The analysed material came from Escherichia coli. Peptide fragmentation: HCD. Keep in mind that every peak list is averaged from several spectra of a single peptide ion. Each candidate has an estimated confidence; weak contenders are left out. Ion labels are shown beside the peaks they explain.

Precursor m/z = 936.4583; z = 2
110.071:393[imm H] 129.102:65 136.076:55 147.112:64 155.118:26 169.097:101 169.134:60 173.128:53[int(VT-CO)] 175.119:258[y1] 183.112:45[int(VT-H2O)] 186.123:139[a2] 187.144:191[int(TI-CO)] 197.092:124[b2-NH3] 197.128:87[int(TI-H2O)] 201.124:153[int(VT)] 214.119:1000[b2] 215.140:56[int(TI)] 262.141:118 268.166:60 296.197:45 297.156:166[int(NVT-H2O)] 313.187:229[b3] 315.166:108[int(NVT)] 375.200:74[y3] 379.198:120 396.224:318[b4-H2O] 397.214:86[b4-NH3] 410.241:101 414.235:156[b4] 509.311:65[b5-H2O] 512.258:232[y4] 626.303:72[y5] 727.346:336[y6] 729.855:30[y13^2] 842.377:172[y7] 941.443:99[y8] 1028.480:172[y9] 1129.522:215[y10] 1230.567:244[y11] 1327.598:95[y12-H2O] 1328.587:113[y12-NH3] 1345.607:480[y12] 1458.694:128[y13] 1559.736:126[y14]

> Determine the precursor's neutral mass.
In daltons, 1870.902, from (m/z − 1.00728) × 2.

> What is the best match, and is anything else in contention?
#1 VNVTIN[Deamidated]TTSVDTNHAER [confident, 99%]